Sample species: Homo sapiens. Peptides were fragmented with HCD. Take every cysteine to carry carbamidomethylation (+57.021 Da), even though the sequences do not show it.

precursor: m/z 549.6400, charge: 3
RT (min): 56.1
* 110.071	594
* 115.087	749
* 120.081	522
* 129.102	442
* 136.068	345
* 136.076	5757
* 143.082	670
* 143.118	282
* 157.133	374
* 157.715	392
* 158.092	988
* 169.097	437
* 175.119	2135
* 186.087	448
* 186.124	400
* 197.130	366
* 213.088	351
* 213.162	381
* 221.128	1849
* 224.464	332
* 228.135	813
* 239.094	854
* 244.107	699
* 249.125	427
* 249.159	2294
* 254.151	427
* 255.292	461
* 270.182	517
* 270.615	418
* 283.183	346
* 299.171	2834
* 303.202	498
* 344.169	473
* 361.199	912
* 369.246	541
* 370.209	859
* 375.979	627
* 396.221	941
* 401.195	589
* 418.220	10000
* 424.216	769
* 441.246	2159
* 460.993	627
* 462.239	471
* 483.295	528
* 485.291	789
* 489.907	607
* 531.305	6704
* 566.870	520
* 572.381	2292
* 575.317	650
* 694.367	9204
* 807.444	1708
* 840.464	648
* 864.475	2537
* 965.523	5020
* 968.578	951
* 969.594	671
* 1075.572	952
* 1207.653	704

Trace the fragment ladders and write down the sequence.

Precursor neutral mass is 1645.898 Da (m/z 549.6400, charge state 3+).

y series | from C-terminus | start H2O + H+ (19.018):
y1 175.119: +156.101 = R
y2 361.199: +186.080 = W
y3 418.220: +57.021 = G
y4 531.305: +113.085 = L/I
y5 694.367: +163.062 = Y
y7 864.475: +170.108 = a gap that could be A + V, or G + L/I
y8 965.523: +101.048 = T
From the last y ion to the whole peptide (MH+): 681.38 = an unread stretch

The b-ion series, read from the N-terminus, with a start of 1.007 (one proton):
b2 143.082: +142.075 = perhaps A + A
b4 370.209: +227.127 = a gap that could be A + R, or L/I + N, or Q + V
b5 441.246: +71.037 = A
b 840.464: +399.218 = an unread stretch

The complement of y 965.523 lies 241.14 from b 441.246: a gap that could be L/I + Q
The complement of y 864.475 lies 57.03 from b 840.464: G
The complement of y 694.367 lies 113.08 from b 840.464: L/I

These singly charged ions give only part of the sequence: [gap 142.075][gap 227.127]A[gap 241.14]TGLYLGWR. Each L may be isoleucine.

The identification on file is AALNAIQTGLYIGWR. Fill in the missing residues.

The gap of 142.075 is AA, calculated 142.074.
The gap of 227.127 is LN, calculated 227.127.
The gap of 241.14 is IQ, calculated 241.143.
Peptide mass: 1645.894 Da (calculated).

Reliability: 0.99
Matched peaks: a2+ 115.09; imm Y 136.08; b2+ 143.08; y1-NH3+ 158.09; y1+ 175.12; int NA 186.09; int LN 228.14; int GW 244.11; int ALN 299.17; y2-NH3+ 344.17; y2+ 361.20; b4+ 370.21; y3-NH3+ 401.20; y3+ 418.22; b5-NH3+ 424.22; b5+ 441.25; y4+ 531.31; y5+ 694.37; b9+ 840.46; y7+ 864.48; y8+ 965.52; y9-H2O+ 1075.57